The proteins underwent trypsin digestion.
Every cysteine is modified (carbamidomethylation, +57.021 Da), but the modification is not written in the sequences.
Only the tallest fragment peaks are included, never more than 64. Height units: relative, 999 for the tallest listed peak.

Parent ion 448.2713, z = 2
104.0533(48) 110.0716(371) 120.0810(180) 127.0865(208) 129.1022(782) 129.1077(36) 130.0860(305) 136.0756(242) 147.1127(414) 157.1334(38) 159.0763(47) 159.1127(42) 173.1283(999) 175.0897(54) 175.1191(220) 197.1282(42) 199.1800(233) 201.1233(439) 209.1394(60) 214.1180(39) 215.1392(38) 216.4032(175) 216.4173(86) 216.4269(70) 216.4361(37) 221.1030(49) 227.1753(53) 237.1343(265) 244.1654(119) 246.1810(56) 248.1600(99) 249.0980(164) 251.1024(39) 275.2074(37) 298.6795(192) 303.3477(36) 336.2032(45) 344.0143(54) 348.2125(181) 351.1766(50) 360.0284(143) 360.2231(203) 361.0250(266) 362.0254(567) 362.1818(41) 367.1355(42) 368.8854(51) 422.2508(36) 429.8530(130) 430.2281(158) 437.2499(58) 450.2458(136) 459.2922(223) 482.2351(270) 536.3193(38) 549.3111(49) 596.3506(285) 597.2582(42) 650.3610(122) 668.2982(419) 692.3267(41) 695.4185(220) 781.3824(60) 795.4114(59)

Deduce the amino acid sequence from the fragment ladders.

Neutral mass 894.528 Da (precursor m/z 448.2713, 2+).

The y series goes from the C-terminus, and its starting value is water plus a proton (19.018):
y1 147.1127: +128.0949 = K
y2 246.1810: +99.0683 = V
y3 360.2231: +114.0421 = N
y4 459.2922: +99.0691 = V
y5 596.3506: +137.0584 = H
y6 695.4185: +99.0679 = V
Going from the last y ion to the whole peptide (MH+): 200.12 = tentatively L/I + S, or T + V, order unknown

b series | from N-terminus | start H+ (1.007):
b2 201.1233: +200.1160 = tentatively L/I + S, or T + V, order unknown
b4 437.2499: +236.1266 = tentatively H + V, order unknown
b5 536.3193: +99.0694 = V
b6 650.3610: +114.0417 = N
The whole peptide (MH+ - H2O) lies 227.16 above the last b ion, matching tentatively K + V, order unknown

That gives {200.1160}VHVNVK; these steps do not settle the rest.

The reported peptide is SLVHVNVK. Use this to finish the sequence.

200.1160 = SL (calculated 200.116)
Calculated mass 894.529 Da; observed 894.528 Da.

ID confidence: firm, 99%
Matched peaks:
110.0716: imm H
129.1022: y1-H2O
130.0860: y1-NH3
147.1127: y1
173.1283: a2
201.1233: b2
246.1810: y2
298.6795: y5(2+)
336.2032: int(VHV)
348.2125: y6(2+)
351.1766: int(HVN)
360.2231: y3
437.2499: b4
450.2458: int(VHVN)
459.2922: y4
536.3193: b5
596.3506: y5
650.3610: b6
695.4185: y6